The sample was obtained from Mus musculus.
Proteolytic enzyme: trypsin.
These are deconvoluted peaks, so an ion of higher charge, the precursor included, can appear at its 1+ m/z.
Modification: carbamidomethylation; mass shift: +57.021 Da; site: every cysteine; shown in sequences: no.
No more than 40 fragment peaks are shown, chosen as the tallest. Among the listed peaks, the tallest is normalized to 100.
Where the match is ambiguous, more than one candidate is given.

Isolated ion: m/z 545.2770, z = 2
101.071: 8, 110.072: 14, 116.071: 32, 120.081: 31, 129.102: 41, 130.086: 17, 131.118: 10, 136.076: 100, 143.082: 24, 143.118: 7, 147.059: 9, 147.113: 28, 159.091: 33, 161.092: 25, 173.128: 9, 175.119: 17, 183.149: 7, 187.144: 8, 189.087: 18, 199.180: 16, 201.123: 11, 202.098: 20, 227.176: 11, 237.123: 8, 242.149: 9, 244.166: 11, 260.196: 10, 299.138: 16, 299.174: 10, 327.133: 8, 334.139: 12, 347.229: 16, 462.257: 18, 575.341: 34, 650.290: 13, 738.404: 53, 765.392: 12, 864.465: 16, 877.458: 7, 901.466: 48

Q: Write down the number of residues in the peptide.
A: Peptide length = 9 residues.

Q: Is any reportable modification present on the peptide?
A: No reportable modification.

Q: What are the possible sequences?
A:
- STYYLDSLK (0.99)

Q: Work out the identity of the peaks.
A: y1 147.113 | y2 260.196 | y3 347.229 | y4 462.257 | y5 575.341 | y6 738.404 | y7 901.466 | b2 189.087 | y1-H2O 129.102 | y1-NH3 130.086 | b3-H2O 334.139 | a2 161.092 | int. SL-CO 173.128 | int. SL 201.123 | int. YY-CO 299.138 | int. YY 327.133 | immonium Y 136.076

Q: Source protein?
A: Immunoglobulin heavy variable 5-16 (Ighv5-16, A0A0B4J1P4), residues 76 to 84.

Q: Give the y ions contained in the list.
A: y1, y2, y3, y4, y5, y6 and y7.